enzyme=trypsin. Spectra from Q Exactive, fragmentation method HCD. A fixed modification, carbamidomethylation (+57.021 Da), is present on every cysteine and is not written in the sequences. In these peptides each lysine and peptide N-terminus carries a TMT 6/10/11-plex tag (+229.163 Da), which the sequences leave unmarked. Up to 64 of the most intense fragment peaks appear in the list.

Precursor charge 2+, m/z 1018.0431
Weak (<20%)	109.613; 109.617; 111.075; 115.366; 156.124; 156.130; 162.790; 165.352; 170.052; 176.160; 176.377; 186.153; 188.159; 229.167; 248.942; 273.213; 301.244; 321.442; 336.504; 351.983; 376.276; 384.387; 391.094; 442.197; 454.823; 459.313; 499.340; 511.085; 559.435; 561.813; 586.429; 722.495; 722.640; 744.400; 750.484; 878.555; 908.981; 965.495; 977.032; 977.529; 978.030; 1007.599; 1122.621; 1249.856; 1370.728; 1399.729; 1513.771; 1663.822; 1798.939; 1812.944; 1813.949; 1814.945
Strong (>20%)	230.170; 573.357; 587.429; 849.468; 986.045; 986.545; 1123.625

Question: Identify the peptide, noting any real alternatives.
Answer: KYQEDFENM[Oxidation]K [98%]

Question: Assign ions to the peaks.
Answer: 986.545 (parent-CH4SO++ 13C); 230.170 (whole tag); 986.045 (parent-CH4SO++); 587.429 (b1); 1123.625 (b5 13C); 849.468 (y5-CH4SO); 573.357 (y3-CH4SO); 1122.621 (b5); 376.276 (y1); 459.313 (y2-CH4SO); 561.813 (b5++); 878.555 (b3); 722.495 (a2); 1007.599 (b4); 559.435 (a1); 750.484 (b2)

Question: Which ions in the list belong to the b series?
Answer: b1, b2, b3, b4 and b5.

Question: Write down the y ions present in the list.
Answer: y1.

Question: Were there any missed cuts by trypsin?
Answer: Uncut after K1; total 1.

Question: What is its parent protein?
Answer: Nebulin (Neb, A0A571BF58), residues 306 to 315; it is shared, with other genes numbering 1.